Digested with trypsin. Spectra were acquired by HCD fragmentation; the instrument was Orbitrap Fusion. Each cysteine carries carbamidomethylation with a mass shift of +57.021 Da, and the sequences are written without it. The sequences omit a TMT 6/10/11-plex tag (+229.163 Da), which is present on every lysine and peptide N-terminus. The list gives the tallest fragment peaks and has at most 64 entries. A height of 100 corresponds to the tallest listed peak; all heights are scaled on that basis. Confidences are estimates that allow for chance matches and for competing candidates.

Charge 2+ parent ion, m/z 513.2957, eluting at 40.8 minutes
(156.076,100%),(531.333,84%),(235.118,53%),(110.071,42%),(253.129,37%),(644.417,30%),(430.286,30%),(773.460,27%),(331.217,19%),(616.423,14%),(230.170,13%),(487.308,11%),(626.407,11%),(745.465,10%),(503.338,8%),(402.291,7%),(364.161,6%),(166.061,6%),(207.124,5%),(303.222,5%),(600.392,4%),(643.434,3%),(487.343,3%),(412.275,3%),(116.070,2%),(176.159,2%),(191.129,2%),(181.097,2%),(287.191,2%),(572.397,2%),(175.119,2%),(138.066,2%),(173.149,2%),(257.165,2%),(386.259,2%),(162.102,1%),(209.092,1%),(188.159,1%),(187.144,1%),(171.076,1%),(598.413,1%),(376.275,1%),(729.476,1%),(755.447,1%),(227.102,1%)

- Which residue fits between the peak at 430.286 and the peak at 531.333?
  Gap of 101.047 observed, consistent with residue mass 101.048 for threonine (T).

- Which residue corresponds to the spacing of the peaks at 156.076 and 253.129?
  The peaks are 97.053 apart, matching proline (P) with residue mass 97.053.

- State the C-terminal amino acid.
  H, histidine.

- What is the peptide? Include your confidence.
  {"TVTIEPH": "99%"}

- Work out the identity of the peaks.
  y1 = 156.076; y2 = 253.129; b1 = 331.217; b2 = 430.286; b3 = 531.333; b4 = 644.417; b5 = 773.460; y1-H2O = 138.066; y2-H2O = 235.118; y3-H2O = 364.161; b2-H2O = 412.275; b4-H2O = 626.407; b5-H2O = 755.447; a1 = 303.222; a2 = 402.291; a3 = 503.338; a4 = 616.423; a5 = 745.465; EP-H2O internal = 209.092; EP internal = 227.102; imm. H = 110.071; tag ion = 230.170